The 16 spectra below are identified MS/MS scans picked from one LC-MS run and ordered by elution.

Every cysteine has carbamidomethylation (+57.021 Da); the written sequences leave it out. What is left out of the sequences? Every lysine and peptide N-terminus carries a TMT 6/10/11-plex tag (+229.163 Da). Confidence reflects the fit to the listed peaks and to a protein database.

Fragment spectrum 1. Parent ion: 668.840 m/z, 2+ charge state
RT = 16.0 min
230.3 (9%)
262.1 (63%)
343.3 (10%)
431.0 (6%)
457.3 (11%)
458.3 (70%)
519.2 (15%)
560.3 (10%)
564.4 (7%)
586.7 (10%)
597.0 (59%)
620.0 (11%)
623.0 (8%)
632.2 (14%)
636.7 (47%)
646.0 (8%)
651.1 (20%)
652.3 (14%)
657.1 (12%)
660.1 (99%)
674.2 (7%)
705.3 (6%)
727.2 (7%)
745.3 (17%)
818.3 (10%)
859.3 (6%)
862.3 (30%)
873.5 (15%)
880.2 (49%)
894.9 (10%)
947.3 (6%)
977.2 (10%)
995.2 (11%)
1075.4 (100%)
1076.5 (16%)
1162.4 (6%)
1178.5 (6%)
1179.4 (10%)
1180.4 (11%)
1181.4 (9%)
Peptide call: CEILQSDSR
ID confidence: 99%
Alternatives: none
Modified residues: only the fixed ones
Elemental formula: C51[13C]4H94N15[15N]O20S
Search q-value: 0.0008
Organism: Homo sapiens
Peak labels: y2 at 262.1; b2 at 519.2; b3 at 632.2; parent-H2O^2+ at 660.1; y6 at 705.3; b4-H2O at 727.2; b4 at 745.3; y7 at 818.3; b5 at 873.5; y8 at 947.3; b7 at 1075.4; b7 isotope at 1076.5; b8 at 1162.4

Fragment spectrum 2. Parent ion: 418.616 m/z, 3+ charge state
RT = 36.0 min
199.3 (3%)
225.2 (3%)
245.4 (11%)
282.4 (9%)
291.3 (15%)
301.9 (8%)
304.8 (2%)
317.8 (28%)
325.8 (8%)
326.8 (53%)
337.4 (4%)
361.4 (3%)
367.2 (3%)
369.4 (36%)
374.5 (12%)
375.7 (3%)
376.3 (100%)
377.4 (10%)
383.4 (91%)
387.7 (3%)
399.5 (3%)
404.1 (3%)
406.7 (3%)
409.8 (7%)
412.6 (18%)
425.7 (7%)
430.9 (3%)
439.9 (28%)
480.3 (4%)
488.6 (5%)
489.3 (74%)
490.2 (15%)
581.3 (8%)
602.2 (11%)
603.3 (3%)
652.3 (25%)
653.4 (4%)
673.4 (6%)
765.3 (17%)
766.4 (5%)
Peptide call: HLTALIK
ID confidence: 99%
Alternatives: none
Modified residues: only the fixed ones
Elemental formula: C53[13C]8H106N12[15N]2O13
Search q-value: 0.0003
Organism: Homo sapiens
Peak labels: y2^2+ at 245.4; b3^2+ at 291.3; y3^2+ at 301.9; b4-H2O^2+ at 317.8; b4^2+ at 326.8; b1 at 367.2; y1 at 376.3; y1 isotope at 377.4; b5^2+ at 383.4; y5^2+ at 387.7; parent-H2O^3+ at 412.6; b6^2+ at 439.9; b2 at 480.3; y2 at 489.3; y2 isotope at 490.2; b3 at 581.3; y3 at 602.2; y3 isotope at 603.3; b4 at 652.3; b4 isotope at 653.4; y4 at 673.4; b5 at 765.3; b5 isotope at 766.4

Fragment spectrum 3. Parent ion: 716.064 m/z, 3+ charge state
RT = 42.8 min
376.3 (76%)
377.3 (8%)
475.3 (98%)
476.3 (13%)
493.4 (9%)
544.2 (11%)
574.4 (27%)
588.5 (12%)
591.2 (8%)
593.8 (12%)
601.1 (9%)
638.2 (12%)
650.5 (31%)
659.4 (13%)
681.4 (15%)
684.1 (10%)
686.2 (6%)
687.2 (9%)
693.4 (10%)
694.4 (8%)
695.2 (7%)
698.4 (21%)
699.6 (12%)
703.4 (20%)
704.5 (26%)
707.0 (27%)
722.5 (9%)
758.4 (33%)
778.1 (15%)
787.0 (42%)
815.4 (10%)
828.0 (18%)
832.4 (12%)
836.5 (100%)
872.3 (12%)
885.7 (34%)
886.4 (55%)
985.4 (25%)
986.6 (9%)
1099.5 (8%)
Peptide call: SNIDVNINSQEEVVK
ID confidence: 99%
Alternatives: none
Modified residues: only the fixed ones
Elemental formula: C86[13C]8H158N22[15N]2O32
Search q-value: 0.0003
Organism: Homo sapiens
Peak labels: y1 at 376.3; y1 isotope at 377.3; y2 at 475.3; y2 isotope at 476.3; b7^2+ at 493.4; b3 at 544.2; y3 at 574.4; b9^2+ at 593.8; y9^2+ at 638.2; b4 at 659.4; y4 at 703.4; b11^2+ at 722.5; b5 at 758.4; b12^2+ at 787.0; y5-NH3 at 815.4; y5 at 832.4; b13^2+ at 836.5; b6 at 872.3; b14^2+ at 886.4; b7 at 985.4; b7 isotope at 986.6; b8 at 1099.5

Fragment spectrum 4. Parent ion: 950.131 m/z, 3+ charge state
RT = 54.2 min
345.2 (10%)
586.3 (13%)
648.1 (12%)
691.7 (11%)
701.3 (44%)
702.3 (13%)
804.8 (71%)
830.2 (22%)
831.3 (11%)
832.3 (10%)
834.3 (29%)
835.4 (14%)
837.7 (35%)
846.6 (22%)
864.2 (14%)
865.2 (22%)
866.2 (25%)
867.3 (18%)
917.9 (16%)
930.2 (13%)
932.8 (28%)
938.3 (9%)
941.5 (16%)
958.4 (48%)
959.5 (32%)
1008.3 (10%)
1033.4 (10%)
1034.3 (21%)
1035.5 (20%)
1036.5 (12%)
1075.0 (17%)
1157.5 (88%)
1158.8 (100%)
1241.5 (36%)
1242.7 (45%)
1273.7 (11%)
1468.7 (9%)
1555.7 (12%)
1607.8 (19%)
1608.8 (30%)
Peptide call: DQIDEQPWPESHPIIWQSEER
ID confidence: 99%
Alternatives: none
Modified residues: only the fixed ones
Elemental formula: C124[13C]4H187N32[15N]O41
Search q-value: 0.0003
Organism: Homo sapiens
Peak labels: b1 at 345.2; b3 at 586.3; y5 or y10^2+ at 648.1; y11^2+ at 691.7; b4 at 701.3; b4 isotope at 702.3; y13^2+ at 804.8; b5 at 830.2; b5 isotope at 831.3; y6 at 834.3; y6 isotope at 835.4; b12^2+ at 846.6; b6 at 958.4; b6 isotope at 959.5; b15^2+ at 1008.3; y17^2+ at 1075.0; y9 at 1157.5; b8 at 1241.5; y13 at 1607.8

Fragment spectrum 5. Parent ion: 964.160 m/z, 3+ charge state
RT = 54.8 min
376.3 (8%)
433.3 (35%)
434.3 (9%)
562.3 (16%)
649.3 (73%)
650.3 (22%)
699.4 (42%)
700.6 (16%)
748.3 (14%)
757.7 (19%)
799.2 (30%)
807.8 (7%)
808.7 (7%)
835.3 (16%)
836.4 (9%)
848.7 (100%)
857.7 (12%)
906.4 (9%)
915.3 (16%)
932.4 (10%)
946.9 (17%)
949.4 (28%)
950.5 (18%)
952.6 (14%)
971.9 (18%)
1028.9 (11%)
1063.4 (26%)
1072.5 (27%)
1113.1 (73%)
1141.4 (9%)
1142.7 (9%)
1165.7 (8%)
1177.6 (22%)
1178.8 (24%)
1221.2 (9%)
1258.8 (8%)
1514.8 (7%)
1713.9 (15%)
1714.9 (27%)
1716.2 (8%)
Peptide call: LENLPDTEDQETVDINSVSEGK
ID confidence: 90%
Alternatives: none
Modified residues: only the fixed ones
Elemental formula: C116[13C]8H202N28[15N]2O48
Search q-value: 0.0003
Organism: Homo sapiens
Peak labels: y1 at 376.3; y2 at 433.3; y2 isotope at 434.3; y3 at 562.3; y4 at 649.3; y4 isotope at 650.3; b4 at 699.4; b4 isotope at 700.6; y5 at 748.3; b11^2+ at 757.7; b12^2+ at 807.8; y13-H2O^2+ at 808.7; y6 at 835.3; y6 isotope at 836.4; b13-H2O^2+ at 848.7; b13^2+ at 857.7; b14^2+ at 915.3; y7-NH3 at 932.4; y7 at 949.4; y7 isotope at 950.5; b15^2+ at 971.9; b16^2+ at 1028.9; b8 at 1141.4; y9 at 1177.6; b13 at 1713.9

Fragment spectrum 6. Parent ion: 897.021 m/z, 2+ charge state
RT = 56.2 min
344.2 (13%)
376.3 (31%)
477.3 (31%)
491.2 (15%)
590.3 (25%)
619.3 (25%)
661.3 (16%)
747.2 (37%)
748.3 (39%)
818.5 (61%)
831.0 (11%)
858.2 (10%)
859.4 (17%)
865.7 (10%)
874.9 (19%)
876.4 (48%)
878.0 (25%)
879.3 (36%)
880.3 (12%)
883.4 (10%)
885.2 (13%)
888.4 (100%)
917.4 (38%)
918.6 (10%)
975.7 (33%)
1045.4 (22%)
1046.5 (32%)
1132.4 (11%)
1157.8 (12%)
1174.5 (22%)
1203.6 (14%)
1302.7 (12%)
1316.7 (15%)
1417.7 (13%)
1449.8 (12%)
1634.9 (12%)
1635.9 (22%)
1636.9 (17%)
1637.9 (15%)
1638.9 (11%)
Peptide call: NFQQAVQSALTK
ID confidence: 99%
Alternatives: none
Modified residues: only the fixed ones
Elemental formula: C74[13C]8H135N19[15N]2O23
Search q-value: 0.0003
Organism: Homo sapiens
Peak labels: b1 at 344.2; y1 at 376.3; y2 at 477.3; b2 at 491.2; y3 at 590.3; b3 at 619.3; y4 at 661.3; b4 at 747.2; y5 at 748.3; b5 at 818.5; y6-NH3 at 859.4; y6 at 876.4; parent-H2O^2+ at 888.4; b6 at 917.4; b6 isotope at 918.6; y7 at 975.7; b7 at 1045.4; y8 at 1046.5; b8 at 1132.4; y9 at 1174.5; b9 at 1203.6; y10 at 1302.7; b10 at 1316.7; b11 at 1417.7; y11 at 1449.8

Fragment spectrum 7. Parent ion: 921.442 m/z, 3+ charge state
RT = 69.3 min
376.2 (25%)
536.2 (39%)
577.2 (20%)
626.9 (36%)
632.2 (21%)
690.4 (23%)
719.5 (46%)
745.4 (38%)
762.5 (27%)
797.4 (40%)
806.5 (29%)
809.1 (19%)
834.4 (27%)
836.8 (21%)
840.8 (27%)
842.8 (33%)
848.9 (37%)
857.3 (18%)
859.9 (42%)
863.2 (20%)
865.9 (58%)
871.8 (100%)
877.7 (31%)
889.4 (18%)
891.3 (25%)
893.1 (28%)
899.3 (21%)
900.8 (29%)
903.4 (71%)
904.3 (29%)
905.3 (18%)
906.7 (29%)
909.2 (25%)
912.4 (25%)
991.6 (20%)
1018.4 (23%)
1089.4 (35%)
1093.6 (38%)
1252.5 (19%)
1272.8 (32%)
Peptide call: EAMALDGTAYQGSSSTCILQETSL
ID confidence: 90%
Alternatives: none
Modified residues: only the fixed ones
Elemental formula: C112[13C]4H189N28[15N]O44S2
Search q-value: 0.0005
Organism: Homo sapiens
Peak labels: y5 at 577.2; b4 at 632.2; y6 at 690.4; b12^2+ at 719.5; b5 at 745.4; b14-H2O^2+ at 797.4; b14^2+ at 806.5; b15-H2O^2+ at 840.8; a7 at 889.4; b16-H2O^2+ at 891.3; b7-H2O at 899.3; b16^2+ at 900.8; b8 at 1018.4; b9 at 1089.4; b19^2+ at 1093.6; b10 at 1252.5; b22^2+ at 1272.8

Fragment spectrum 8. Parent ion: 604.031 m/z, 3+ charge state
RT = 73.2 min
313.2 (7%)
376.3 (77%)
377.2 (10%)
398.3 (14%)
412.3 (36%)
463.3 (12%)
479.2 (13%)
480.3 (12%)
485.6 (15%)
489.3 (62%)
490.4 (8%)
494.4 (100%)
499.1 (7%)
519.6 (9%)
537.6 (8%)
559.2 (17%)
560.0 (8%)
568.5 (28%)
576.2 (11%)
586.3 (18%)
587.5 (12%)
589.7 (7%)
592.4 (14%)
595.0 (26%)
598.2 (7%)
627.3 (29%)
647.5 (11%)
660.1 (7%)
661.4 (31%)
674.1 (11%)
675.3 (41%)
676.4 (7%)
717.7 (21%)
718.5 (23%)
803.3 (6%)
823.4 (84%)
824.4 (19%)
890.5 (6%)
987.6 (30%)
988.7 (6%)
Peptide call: IHFPVPSQWIK
ID confidence: 99%
Alternatives: none
Modified residues: only the fixed ones
Elemental formula: C83[13C]8H138N18[15N]2O18
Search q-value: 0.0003
Organism: Homo sapiens
Peak labels: y1 at 376.3; y1 isotope at 377.2; b5^2+ at 412.3; y2 at 489.3; y2 isotope at 490.4; y6^2+ at 494.4; b8^2+ at 568.5; y8^2+ at 592.4; parent-H2O^3+ at 598.2; b3 at 627.3; b9^2+ at 661.4; y3 at 675.3; y3 isotope at 676.4; b10^2+ at 717.7; y4 at 803.3; b5 at 823.4; b5 isotope at 824.4; y5 at 890.5; y6 at 987.6; y6 isotope at 988.7

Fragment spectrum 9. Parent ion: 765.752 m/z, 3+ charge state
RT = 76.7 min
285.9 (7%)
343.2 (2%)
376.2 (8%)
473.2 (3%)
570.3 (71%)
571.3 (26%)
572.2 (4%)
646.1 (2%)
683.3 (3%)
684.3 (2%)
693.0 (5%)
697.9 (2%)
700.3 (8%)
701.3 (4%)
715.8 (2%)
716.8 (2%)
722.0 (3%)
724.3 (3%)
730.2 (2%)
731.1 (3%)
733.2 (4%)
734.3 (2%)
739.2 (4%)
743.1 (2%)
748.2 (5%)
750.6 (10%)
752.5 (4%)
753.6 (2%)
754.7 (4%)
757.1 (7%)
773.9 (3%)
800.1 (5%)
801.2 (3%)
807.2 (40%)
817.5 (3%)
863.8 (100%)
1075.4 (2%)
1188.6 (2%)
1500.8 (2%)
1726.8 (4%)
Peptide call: LDEIPDDEDLDLIPPK
ID confidence: 90%
Alternatives: none
Modified residues: only the fixed ones
Elemental formula: C97[13C]8H169N19[15N]2O35
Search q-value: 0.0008
Peak labels: y3^2+ at 285.9; b1 at 343.2; y1 at 376.2; y2 at 473.2; y3 at 570.3; y3 isotope at 571.3; b4 at 700.3; b4 isotope at 701.3; b11^2+ at 750.6; b12^2+ at 807.2; b13^2+ at 863.8

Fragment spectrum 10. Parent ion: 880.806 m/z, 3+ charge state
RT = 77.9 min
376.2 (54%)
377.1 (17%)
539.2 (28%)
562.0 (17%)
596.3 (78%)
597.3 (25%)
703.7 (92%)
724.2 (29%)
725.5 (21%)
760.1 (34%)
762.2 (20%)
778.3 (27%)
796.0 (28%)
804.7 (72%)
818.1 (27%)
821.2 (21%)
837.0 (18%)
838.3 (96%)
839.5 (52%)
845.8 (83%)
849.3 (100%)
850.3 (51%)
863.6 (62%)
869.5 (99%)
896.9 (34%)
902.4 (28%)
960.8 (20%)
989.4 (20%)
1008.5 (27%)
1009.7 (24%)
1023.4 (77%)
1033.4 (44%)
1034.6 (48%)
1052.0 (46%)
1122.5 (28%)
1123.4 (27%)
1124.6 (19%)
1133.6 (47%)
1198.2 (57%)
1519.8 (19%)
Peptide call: FTWNAPSPQFINGINQGYK
ID confidence: 99%
Alternatives: none
Modified residues: only the fixed ones
Elemental formula: C118[13C]8H184N28[15N]2O32
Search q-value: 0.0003
Organism: Homo sapiens
Peak labels: y1 at 376.2; y2 at 539.2; y8^2+ at 562.0; y3 at 596.3; y3 isotope at 597.3; b10^2+ at 703.7; y4 at 724.2; b11^2+ at 760.1; b4 at 778.3; y12-NH3^2+ at 796.0; y12^2+ at 804.7; y5 at 838.3; y5 isotope at 839.5; b13^2+ at 845.8; b5 at 849.3; b5 isotope at 850.3; y14^2+ at 896.9; b14^2+ at 902.4; y16^2+ at 989.4; y7 at 1008.5; b16^2+ at 1023.4; b7 at 1033.4; b17^2+ at 1052.0; y8 at 1122.5; b18^2+ at 1133.6

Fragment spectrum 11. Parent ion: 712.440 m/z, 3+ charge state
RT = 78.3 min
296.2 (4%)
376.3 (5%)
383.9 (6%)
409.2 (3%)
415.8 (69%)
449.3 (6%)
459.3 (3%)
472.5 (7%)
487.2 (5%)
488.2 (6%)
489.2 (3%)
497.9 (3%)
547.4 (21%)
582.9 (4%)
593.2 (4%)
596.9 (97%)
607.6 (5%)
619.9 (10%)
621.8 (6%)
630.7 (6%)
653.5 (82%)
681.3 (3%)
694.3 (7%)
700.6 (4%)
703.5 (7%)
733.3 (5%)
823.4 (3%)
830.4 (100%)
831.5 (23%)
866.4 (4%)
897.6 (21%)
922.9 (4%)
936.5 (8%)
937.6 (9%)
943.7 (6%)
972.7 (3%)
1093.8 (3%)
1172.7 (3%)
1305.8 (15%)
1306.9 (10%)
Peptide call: LQGQQLPVVLPPIM[Oxidation]K
ID confidence: 90%
Alternatives: none
Modified residues: oxidation on M14
Elemental formula: C93[13C]8H173N21[15N]2O24S
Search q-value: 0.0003
Organism: Homo sapiens
Peak labels: y1 at 376.3; y5^2+ at 415.8; y6^2+ at 472.5; b7^2+ at 497.9; b8^2+ at 547.4; b9^2+ at 596.9; y9^2+ at 619.9; b10^2+ at 653.5; y4 at 733.3; y5 at 830.4; y5 isotope at 831.5; b6 at 897.6; y6 at 943.7; b8 at 1093.8; b10 at 1305.8; b10 isotope at 1306.9

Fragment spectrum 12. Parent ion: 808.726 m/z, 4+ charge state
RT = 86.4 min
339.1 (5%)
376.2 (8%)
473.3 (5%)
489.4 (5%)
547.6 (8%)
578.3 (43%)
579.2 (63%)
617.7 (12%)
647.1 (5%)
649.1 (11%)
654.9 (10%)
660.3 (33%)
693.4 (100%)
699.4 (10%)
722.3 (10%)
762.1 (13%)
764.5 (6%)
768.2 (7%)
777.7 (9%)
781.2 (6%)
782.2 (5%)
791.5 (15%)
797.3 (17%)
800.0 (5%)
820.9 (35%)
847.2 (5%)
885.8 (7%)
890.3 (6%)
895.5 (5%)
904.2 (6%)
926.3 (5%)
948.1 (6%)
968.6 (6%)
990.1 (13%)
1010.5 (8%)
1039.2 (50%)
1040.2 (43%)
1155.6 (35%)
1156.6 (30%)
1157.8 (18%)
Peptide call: LHHLQVIILDNNPLQVPPAQICLK
ID confidence: 90%
Alternatives: none
Modified residues: only the fixed ones
Elemental formula: C142[13C]8H249N37[15N]2O37S
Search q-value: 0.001
Organism: Homo sapiens
Peak labels: y1 at 376.2; y2 at 489.4; y8^2+ at 578.3; b14^3+ at 617.7; b9^2+ or y3 at 649.1; b15^3+ at 660.3; b16^3+ at 693.4; y4 at 762.1; y12^2+ at 797.3; b12^2+ at 820.9; y5 at 890.3; y15^2+ at 968.6; b16^2+ at 1039.2; y8 at 1155.6; y8 isotope at 1156.6

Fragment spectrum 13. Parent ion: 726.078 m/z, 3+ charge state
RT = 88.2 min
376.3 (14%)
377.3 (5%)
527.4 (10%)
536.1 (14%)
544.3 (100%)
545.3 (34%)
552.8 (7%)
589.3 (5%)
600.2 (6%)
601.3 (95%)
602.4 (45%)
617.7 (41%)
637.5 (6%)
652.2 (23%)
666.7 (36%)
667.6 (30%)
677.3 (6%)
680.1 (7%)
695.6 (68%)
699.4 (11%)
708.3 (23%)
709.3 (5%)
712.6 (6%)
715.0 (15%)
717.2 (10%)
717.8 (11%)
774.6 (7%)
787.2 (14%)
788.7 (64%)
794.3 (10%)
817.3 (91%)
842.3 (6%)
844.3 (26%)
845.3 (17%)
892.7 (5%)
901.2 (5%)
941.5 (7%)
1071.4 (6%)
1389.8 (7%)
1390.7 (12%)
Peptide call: SPLPVAFEYVGWGPAK
ID confidence: 99%
Alternatives: none
Modified residues: only the fixed ones
Elemental formula: C100[13C]8H160N20[15N]2O25
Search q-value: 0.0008
Organism: Homo sapiens
Peak labels: y1 at 376.3; b8^2+ at 536.1; y3 at 544.3; y3 isotope at 545.3; y4 at 601.3; y4 isotope at 602.4; b9^2+ at 617.7; b10^2+ at 666.7; b11^2+ at 695.6; y5 at 787.2; b12^2+ at 788.7; b6 at 794.3; b13^2+ at 817.3; y6 at 844.3; y6 isotope at 845.3; b15^2+ at 901.2; b7 at 941.5; b11 at 1389.8

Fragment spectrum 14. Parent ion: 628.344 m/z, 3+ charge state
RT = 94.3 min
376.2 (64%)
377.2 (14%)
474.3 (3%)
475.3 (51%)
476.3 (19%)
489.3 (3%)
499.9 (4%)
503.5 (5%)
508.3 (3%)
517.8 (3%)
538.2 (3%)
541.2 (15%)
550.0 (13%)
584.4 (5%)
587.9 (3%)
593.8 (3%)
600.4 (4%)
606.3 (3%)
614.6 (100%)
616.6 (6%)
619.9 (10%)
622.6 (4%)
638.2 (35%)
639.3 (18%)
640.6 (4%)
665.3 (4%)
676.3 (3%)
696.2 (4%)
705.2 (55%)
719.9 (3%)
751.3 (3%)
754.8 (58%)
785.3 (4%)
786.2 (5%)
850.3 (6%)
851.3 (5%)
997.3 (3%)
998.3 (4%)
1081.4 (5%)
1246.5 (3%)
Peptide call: FMQDVFTFYVK
ID confidence: 99%
Alternatives: none
Modified residues: only the fixed ones
Elemental formula: C86[13C]8H137N15[15N]2O21S
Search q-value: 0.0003
Organism: Homo sapiens
Peak labels: y1 at 376.2; y2 at 475.3; y2 isotope at 476.3; b7-H2O^2+ or b7-NH3^2+ at 541.2; b7^2+ at 550.0; y3 at 638.2; y3 isotope at 639.3; b9^2+ at 705.2; b4 at 751.3; b10^2+ at 754.8; y4 at 785.3; b5 at 850.3; b6 at 997.3; b7-NH3 at 1081.4

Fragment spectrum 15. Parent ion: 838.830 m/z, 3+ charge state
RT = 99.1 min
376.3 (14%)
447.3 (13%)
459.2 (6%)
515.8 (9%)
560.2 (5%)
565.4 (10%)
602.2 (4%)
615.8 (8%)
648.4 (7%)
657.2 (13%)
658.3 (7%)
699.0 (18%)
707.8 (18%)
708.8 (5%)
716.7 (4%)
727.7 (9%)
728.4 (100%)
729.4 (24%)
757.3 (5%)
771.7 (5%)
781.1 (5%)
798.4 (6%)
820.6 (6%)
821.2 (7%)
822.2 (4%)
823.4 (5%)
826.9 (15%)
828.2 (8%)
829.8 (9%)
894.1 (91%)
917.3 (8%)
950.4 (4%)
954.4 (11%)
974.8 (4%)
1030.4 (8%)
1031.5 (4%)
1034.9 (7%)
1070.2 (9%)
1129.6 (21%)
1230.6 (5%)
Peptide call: SNCINVLVTTTQLIPALAK
ID confidence: 99%
Alternatives: none
Modified residues: only the fixed ones
Elemental formula: C106[13C]8H198N26[15N]2O32S
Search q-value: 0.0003
Organism: Homo sapiens
Peak labels: y1 at 376.3; y2 at 447.3; b7^2+ at 515.8; y3 at 560.2; b8^2+ at 565.4; b9^2+ at 615.8; b10-H2O^2+ at 657.2; b11-H2O^2+ at 707.8; b11^2+ at 716.7; y5 at 728.4; y5 isotope at 729.4; b12^2+ at 781.1; y6-H2O at 823.4; b14^2+ at 894.1; b6 at 917.3; y7 at 954.4; b7 at 1030.4; b7 isotope at 1031.5; b18^2+ at 1070.2; b8 at 1129.6; b9 at 1230.6

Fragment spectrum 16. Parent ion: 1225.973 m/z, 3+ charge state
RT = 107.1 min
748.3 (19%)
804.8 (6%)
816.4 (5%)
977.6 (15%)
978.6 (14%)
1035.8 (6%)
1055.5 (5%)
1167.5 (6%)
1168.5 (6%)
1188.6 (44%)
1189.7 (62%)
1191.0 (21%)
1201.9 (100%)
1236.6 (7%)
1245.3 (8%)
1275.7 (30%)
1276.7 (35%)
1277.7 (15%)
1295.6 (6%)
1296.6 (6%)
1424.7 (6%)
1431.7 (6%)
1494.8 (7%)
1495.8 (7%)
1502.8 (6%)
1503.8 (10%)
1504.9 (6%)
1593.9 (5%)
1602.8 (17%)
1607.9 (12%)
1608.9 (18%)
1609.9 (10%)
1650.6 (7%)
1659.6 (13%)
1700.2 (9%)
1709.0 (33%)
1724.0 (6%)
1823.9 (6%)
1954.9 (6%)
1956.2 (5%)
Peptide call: SGSISYTELQQALSQMGYNLSPQFTQLLVSR
ID confidence: 90%
Alternatives: none
Modified residues: only the fixed ones
Elemental formula: C159[13C]4H260N41[15N]O52S
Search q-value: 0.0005
Organism: Homo sapiens
Peak labels: b12^2+ at 748.3; y7 at 816.4; b16^2+ at 977.6; b9 at 1167.5; y10 at 1188.6; y21^2+ at 1191.0; y11 at 1275.7; b10 at 1295.6; b10 isotope at 1296.6; b12 at 1494.8; b12 isotope at 1495.8; y13 at 1502.8; b13 at 1607.9

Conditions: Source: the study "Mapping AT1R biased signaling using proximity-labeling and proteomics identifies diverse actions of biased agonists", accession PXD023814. In terms of species, the sample is from Homo sapiens. Sample details: material: cells (streptavidin-enriched proximity-labeled proteins); genotype: doxycycline-inducible AT1R-APEX overexpression; extract: biotin-streptavidin enrichment; method: TMT multiplexed labeling, Orbitrap. The proteins had been digested by trypsin. Fragmentation type: CID. Fragment m/z values are accurate only to about 0.5.